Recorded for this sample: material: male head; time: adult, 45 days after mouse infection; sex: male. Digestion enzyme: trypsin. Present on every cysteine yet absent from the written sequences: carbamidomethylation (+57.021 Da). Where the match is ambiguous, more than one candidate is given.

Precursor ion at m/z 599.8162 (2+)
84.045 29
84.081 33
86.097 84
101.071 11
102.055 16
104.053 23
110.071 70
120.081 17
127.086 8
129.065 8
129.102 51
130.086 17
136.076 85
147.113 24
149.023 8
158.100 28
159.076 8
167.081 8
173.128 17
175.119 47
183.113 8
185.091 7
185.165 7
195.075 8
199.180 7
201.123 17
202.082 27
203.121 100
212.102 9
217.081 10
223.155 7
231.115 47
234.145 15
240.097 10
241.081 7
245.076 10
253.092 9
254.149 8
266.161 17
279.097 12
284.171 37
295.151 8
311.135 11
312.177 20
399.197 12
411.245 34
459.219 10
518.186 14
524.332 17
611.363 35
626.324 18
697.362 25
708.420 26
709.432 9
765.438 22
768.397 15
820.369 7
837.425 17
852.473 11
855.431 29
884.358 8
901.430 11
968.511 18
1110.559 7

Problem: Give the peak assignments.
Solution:
84.081: immonium K-NH3
86.097: immonium L/I
104.053: immonium M
110.071: immonium H
129.102: y1-H2O
130.086: y1-NH3
147.113: y1
203.121: a2
231.115: b2
266.161: y2-H2O
284.171: y2
399.197: y3
626.324: y6
697.362: y7
768.397: y8
837.425: y9-H2O
855.431: y9
968.511: y10

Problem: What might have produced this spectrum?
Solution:
1. MVLSAAGGIDHK (firm)

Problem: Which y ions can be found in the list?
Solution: y1, y2, y3, y6, y7, y8, y9 and y10.

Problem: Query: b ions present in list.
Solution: b2.

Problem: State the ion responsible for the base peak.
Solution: m/z 203.121 represents a2, namely the first 2 residues (MV), charge 1+, minus CO.

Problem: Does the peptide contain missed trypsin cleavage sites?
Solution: No.